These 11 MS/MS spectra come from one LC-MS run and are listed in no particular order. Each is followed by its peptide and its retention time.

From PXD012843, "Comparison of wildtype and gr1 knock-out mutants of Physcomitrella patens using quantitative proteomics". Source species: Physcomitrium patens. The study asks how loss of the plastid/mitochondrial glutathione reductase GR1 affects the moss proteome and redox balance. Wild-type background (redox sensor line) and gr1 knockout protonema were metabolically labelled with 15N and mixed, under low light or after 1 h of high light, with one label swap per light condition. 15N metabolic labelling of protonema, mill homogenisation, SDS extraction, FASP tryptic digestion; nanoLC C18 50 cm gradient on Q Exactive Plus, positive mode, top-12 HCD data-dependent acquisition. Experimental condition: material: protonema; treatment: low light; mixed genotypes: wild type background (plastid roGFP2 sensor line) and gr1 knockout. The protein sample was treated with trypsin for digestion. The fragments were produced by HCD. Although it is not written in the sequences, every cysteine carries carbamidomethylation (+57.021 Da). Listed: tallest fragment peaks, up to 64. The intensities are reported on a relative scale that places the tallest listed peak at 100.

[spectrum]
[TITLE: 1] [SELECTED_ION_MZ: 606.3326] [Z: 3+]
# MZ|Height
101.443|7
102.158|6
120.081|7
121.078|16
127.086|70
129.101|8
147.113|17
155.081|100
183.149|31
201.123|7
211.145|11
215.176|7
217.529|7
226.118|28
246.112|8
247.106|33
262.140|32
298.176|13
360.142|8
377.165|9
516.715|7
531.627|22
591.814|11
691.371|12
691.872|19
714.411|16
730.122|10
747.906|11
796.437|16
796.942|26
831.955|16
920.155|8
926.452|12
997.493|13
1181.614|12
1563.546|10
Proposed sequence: GPAPLSLALAHVDVVDDK, 99%
Fragment assignments: 127.086 [a2]; 129.101 [y1-18]; 147.113 [y1]; 155.081 [b2]; 183.149 [int(PL-28)]; 201.123 [int(LS)]; 211.145 [int(PL)]; 226.118 [b3]; 262.140 [y2]; 298.176 [int(PLS)]; 360.142 [y3-17]; 377.165 [y3]; 691.371 [y13^2]; 691.872 [y13^2 iso1]; 747.906 [y14^2]; 796.437 [y15^2]; 796.942 [y15^2 iso1]; 831.955 [y16^2]; 926.452 [y8]; 997.493 [y9]; 1181.614 [y11]
Eluted at 150.4 min

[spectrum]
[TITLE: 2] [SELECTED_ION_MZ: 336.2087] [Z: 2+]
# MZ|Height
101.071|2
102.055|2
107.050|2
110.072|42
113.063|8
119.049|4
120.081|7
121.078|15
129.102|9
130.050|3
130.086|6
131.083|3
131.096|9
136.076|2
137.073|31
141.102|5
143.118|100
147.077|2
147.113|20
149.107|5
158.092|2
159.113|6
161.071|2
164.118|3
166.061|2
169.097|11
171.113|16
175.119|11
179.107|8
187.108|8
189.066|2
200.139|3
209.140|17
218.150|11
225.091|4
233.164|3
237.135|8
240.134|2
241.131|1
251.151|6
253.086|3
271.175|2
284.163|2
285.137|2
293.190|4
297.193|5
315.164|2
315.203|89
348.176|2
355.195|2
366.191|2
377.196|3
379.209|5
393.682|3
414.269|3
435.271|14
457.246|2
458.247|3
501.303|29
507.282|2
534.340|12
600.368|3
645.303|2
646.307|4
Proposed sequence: AVSVPAK, 99%
Fragment assignments: 129.102 [y1-18]; 130.086 [y1-17]; 141.102 [int(PA-28)]; 143.118 [a2]; 147.113 [y1]; 159.113 [int(VS-28)]; 169.097 [int(PA)]; 171.113 [b2]; 187.108 [int(VS)]; 200.139 [y2-18]; 218.150 [y2]; 240.134 [b3-18]; 284.163 [int(SVP)]; 297.193 [y3-18]; 315.203 [y3]; 355.195 [int(SVPA)]; 414.269 [y4]; 501.303 [y5]; 600.368 [y6]
Eluted at 35.4 min

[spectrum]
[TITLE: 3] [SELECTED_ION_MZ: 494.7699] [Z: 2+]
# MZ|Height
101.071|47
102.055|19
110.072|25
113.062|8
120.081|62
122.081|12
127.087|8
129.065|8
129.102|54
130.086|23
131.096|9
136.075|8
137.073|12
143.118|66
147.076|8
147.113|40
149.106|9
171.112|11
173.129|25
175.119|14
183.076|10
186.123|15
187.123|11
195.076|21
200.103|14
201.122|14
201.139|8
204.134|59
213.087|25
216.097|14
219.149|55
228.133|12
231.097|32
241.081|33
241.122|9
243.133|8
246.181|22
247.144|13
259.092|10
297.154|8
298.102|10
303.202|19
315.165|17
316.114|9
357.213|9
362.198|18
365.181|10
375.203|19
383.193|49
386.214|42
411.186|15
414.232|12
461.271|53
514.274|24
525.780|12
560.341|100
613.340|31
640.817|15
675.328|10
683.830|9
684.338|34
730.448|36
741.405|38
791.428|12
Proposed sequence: EEGIVSQVK, 99%
Fragment assignments: 101.071 [imm(Q)]; 102.055 [a1]; 129.102 [y1-18]; 130.086 [y1-17]; 147.113 [y1]; 231.097 [a2]; 241.081 [b2-18]; 246.181 [y2]; 259.092 [b2]; 297.154 [int(VSQ-18)]; 298.102 [b3-18]; 315.165 [int(VSQ)]; 316.114 [b3]; 357.213 [y3-17]; 411.186 [b4-18]; 414.232 [int(VSQV)]; 461.271 [y4]; 560.341 [y5]; 730.448 [y7]
Eluted at 61.7 min

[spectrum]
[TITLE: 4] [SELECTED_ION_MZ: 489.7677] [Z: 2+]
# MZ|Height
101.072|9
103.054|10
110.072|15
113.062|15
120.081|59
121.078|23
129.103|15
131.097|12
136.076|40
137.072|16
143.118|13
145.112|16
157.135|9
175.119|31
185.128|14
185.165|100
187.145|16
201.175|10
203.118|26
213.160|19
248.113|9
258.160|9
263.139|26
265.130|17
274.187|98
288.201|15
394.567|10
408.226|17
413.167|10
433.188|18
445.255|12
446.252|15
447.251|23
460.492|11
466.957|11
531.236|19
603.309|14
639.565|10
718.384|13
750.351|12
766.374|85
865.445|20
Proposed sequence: IVYDVDVR, 99%
Fragment assignments: 136.076 [imm(Y)]; 175.119 [y1]; 185.165 [a2]; 213.160 [b2]; 263.139 [int(VY)]; 274.187 [y2]; 603.309 [y5]; 766.374 [y6]; 865.445 [y7]
Eluted at 96.5 min

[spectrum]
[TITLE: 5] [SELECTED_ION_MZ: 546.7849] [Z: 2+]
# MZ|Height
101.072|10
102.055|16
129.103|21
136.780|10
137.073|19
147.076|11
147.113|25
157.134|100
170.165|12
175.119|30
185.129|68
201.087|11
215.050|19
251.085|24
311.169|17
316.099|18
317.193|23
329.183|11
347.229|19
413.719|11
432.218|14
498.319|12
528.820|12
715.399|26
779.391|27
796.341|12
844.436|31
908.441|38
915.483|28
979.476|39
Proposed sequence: IAEGM[Oxidation]VESLK, 99%
Fragment assignments: 102.055 [imm(E)]; 129.103 [y1-18]; 147.113 [y1]; 157.134 [a2]; 185.129 [b2]; 201.087 [int(AE)]; 347.229 [y3]; 715.399 [y7-64]; 779.391 [y7]; 844.436 [y8-64]; 908.441 [y8]; 915.483 [y9-64]; 979.476 [y9]
Eluted at 70.5 min

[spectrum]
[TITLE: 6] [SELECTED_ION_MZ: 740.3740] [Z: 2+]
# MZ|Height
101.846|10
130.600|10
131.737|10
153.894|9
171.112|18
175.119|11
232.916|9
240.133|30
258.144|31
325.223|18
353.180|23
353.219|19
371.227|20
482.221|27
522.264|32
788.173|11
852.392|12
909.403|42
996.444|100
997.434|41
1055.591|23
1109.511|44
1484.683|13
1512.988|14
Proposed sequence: IGSILSGGGSEPSYR, 99%
Fragment assignments: 171.112 [b2]; 175.119 [y1]; 240.133 [b3-18]; 258.144 [b3]; 353.219 [b4-18]; 371.227 [b4]; 522.264 [y4]; 909.403 [y9]; 1109.511 [y11]
Eluted at 108.7 min

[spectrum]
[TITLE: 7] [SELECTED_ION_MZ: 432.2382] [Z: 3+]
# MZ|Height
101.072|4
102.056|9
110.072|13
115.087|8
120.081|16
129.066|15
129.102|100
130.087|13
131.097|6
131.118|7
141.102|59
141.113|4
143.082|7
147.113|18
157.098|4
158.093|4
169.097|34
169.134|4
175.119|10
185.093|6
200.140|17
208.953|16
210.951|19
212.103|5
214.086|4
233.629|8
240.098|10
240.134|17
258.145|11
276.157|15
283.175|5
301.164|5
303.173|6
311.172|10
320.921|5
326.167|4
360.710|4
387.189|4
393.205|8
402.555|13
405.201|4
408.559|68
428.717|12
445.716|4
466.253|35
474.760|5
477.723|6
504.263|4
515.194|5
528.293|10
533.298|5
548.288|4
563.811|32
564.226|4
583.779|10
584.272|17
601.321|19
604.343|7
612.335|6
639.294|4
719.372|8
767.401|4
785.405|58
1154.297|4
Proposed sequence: APAAAKPSPVEEK, 99%
Fragment assignments: 102.056 [imm(E)]; 129.102 [y1-18]; 130.087 [y1-17]; 141.102 [a2]; 147.113 [y1]; 169.097 [b2]; 240.134 [b3]; 258.145 [y2-18]; 276.157 [y2]; 283.175 [a4]; 301.164 [y5^2]; 311.172 [b4]; 387.189 [y3-18]; 393.205 [y7^2]; 405.201 [y3]; 408.559 [y12^3]; 504.263 [y4]; 528.293 [y10^2]; 563.811 [y11^2]; 601.321 [y5]; 612.335 [y12^2]; 767.401 [y7-18]; 785.405 [y7]
Eluted at 33.8 min

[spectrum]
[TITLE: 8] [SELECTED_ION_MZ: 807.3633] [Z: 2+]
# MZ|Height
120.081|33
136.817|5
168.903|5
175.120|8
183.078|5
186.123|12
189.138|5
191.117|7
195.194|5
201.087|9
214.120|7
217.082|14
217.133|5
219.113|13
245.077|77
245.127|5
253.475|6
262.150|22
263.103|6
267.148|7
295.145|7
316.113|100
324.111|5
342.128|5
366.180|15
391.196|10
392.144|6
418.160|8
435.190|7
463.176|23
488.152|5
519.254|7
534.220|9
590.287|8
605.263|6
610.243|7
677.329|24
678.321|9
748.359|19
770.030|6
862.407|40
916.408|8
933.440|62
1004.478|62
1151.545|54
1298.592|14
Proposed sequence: DEAFFAANASAQESR, 99%
Fragment assignments: 120.081 [imm(F)]; 175.120 [y1]; 183.078 [int(EA-18)]; 191.117 [int(AF-28)]; 201.087 [int(EA)]; 217.082 [a2]; 219.113 [int(AF)]; 245.077 [b2]; 245.127 [y2-17]; 262.150 [y2]; 267.148 [int(FF-28)]; 295.145 [int(FF)]; 316.113 [b3]; 366.180 [int(AFF)]; 391.196 [y3]; 435.190 [a4]; 463.176 [b4]; 519.254 [y4]; 590.287 [y5]; 610.243 [b5]; 677.329 [y6]; 748.359 [y7]; 862.407 [y8]; 916.408 [y9-17]; 933.440 [y9]; 1004.478 [y10]; 1151.545 [y11]; 1298.592 [y12]
Eluted at 114.6 min

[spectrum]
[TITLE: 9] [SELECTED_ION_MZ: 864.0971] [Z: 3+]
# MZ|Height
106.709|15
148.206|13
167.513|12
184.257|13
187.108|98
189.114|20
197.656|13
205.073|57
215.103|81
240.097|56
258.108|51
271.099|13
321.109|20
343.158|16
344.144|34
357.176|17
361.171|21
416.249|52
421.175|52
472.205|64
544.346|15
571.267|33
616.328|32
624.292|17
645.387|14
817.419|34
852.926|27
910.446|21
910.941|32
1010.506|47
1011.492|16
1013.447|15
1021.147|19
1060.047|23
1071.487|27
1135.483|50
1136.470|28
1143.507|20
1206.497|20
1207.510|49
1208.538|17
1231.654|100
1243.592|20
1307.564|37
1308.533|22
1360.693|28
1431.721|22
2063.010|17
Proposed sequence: DVEQVSLDATTAEPTDTTATKPATK, 99%
Fragment assignments: 187.108 [a2]; 215.103 [b2]; 240.097 [int(EQ-18)]; 258.108 [int(EQ)]; 344.144 [b3]; 357.176 [int(VEQ)]; 416.249 [y4]; 472.205 [b4]; 544.346 [y5]; 571.267 [b5]; 616.328 [y12^2]; 645.387 [y6]; 817.419 [y16^2]; 852.926 [y17^2]; 910.446 [y18^2]; 910.941 [y18^2 iso1]; 1010.506 [y20^2]; 1060.047 [y21^2]; 1231.654 [y12]; 1360.693 [y13]; 1431.721 [y14]
Eluted at 110.4 min

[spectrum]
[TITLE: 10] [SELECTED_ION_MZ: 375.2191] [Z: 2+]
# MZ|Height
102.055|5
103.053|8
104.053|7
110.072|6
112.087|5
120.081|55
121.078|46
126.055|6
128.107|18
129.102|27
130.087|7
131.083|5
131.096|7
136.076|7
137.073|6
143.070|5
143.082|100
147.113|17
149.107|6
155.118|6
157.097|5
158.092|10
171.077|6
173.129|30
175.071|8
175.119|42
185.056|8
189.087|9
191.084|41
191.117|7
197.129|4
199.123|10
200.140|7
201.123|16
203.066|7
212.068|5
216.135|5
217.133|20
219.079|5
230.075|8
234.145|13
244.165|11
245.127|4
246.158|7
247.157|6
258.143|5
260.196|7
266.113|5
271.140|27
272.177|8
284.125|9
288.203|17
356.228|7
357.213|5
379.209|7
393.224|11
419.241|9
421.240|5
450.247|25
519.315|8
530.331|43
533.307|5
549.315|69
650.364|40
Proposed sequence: VTGVFAR, 99%
Fragment assignments: 112.087 [imm(R-17)]; 120.081 [imm(F)]; 158.092 [y1-17]; 173.129 [a2]; 175.119 [y1]; 201.123 [b2]; 246.158 [y2]; 258.143 [b3]; 357.213 [b4]; 393.224 [y3]; 549.315 [y5]; 650.364 [y6]
Eluted at 59.9 min

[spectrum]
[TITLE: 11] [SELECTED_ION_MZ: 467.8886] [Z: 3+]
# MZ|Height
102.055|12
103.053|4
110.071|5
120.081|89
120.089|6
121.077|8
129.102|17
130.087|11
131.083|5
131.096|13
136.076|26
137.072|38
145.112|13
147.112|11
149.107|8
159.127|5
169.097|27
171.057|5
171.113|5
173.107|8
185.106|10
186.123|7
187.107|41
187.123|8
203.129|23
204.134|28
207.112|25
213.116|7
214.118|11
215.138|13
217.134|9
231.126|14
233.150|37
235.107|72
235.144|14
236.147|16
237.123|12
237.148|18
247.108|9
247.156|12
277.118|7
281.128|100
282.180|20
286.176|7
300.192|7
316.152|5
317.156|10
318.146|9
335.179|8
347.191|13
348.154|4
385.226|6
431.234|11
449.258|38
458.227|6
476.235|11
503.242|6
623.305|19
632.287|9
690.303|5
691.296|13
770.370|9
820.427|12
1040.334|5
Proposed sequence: TKGESEFFEAEK, 99%
Fragment assignments: 102.055 [imm(E)]; 120.081 [imm(F)]; 129.102 [y1-18]; 130.087 [y1-17]; 147.112 [y1]; 347.191 [y3]; 458.227 [y4-18]; 476.235 [y4]; 503.242 [b5]; 623.305 [y5]; 632.287 [b6]; 770.370 [y6]
Eluted at 68.5 min